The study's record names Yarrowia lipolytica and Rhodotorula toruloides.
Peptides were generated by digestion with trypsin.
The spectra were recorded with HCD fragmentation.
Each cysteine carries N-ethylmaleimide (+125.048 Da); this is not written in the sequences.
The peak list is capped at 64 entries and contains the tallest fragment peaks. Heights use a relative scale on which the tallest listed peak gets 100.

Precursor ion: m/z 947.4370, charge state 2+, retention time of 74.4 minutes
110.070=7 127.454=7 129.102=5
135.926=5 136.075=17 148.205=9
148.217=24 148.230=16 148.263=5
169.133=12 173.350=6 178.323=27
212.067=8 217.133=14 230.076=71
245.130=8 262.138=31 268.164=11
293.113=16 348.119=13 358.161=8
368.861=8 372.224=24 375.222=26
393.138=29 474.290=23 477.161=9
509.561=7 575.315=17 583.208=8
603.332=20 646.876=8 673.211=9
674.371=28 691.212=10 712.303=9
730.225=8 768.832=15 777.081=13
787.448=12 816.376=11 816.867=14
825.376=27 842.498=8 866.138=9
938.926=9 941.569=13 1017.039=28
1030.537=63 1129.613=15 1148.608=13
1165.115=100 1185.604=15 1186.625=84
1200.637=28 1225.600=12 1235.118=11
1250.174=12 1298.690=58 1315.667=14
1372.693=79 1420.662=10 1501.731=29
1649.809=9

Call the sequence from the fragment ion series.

The neutral mass of the precursor (m/z 947.4370, 2+) is 1892.859 Da.

Start at 19.018 (water plus a proton) and follow the y series from the C-terminus:
y2 262.138: +243.120 = a gap that fits D + K, or G + W, or R + S (order open)
y3 375.222: +113.084 = L/I
y4 474.290: +99.068 = V
y5 603.332: +129.042 = E
y6 674.371: +71.039 = A
y7 787.448: +113.077 = L/I
y9 1030.537: +243.089 = a gap that fits D + Q, or E + N, or G + W (order open)
y10 1129.613: +99.076 = V
y11 1186.625: +57.012 = G
y12 1315.667: +129.042 = E
y13 1372.693: +57.026 = G
y14 1501.731: +129.038 = E
From the final y ion to the full peptide (MH+): 392.14 = an open gap

With a proton (1.007) as the starting point, the b ladder from the N-terminus reads:
b2 230.076: +229.069 = a gap that fits D + N (order open)
b3 393.138: +163.062 = Y

From these steps alone: [229.069 Da]YEGEGV[243.089 Da]LAEVL[243.120 Da]. Each L may be isoleucine.

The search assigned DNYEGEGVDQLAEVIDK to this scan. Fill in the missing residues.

- DN: calculated 229.070, observed 229.069
- DQ: calculated 243.086, observed 243.089
- DK: calculated 243.122, observed 243.120
Whole peptide: calculated 1892.864 Da, measured 1892.859.

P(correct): 0.99
Peak annotations:
262.138  y(2)
375.222  y(3)
474.290  y(4)
603.332  y(5)
674.371  y(6)
787.448  y(7)
1030.537  y(9)
1129.613  y(10)
1186.625  y(11)
1315.667  y(12)
1372.693  y(13)
1501.731  y(14)
230.076  b(2)
393.138  b(3)
129.102  y(1)-H2O
212.067  b(2)-H2O
691.212  b(6)-NH3
938.926  p-NH3++
293.113  int(YE)
136.075  Imm-Y